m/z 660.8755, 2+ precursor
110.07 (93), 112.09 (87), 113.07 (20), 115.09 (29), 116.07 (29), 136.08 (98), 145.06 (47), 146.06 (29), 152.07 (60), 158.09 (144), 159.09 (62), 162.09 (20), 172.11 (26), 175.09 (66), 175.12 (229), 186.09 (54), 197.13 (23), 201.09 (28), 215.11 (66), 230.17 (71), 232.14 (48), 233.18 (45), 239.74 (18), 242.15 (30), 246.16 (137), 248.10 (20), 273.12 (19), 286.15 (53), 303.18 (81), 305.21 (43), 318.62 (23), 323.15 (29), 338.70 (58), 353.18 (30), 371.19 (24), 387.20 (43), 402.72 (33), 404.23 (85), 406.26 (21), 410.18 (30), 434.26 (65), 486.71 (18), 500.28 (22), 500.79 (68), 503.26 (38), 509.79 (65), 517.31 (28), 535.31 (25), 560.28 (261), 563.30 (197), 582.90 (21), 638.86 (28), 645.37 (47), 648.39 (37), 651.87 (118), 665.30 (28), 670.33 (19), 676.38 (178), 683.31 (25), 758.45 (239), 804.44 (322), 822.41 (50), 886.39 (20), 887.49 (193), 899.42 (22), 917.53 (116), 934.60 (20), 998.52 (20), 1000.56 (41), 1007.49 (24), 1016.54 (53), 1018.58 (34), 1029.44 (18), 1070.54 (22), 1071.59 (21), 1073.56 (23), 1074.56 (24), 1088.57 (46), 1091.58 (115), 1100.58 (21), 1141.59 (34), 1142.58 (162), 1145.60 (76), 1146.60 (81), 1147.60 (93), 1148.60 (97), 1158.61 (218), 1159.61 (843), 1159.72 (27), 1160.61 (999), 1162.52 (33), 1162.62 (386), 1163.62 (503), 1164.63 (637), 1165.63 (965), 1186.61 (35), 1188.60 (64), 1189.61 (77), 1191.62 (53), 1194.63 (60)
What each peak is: 175.12 -> y1 +R | 232.14 -> y2 +G | 303.18 -> y3 +A | 404.23 -> y4 +T | 517.31 -> y5 +I | 645.37 -> y6 +Q | 758.45 -> y7 +L | 887.49 -> y8 +E | 434.26 -> b1 +(tmtpro)-E | 563.30 -> b2 +E | 676.38 -> b3 +L | 804.44 -> b4 +Q | 917.53 -> b5 +I | 1018.58 -> b6 +T | 158.09 -> y1-NH3 | 215.11 -> y2-NH3 | 286.15 -> y3-NH3 | 387.20 -> y4-NH3 | 500.28 -> y5-NH3 | 1000.56 -> b6-H2O | 1071.59 -> b7-H2O | 406.26 -> a1 | 535.31 -> a2 | 648.39 -> a3 | 651.87 -> precursor-H2O^2 | 353.18 -> int. ELQ-H2O | 371.19 -> int. ELQ | 112.09 -> imm(R-NH3) | 305.21 -> tag ion
Call: (tmtpro)-EELQITAGR
P(correct): 99%
Could also be: none in contention
PTMs: a TMTpro tag on the N-terminus | Mass error: -0.4 ppm | Cleavages seen: 8 of 8 | Specificity: one end was not made by the enzyme | Order not fixed by the main ion series: none

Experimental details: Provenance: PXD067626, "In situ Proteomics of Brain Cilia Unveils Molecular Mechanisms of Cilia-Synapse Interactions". Biological source: Mus musculus. Sample conditions: extract: streptavidin-enriched biotinylated proteins; fraction: fraction 3. enzyme=trypsin. Fragmentation technique: HCD.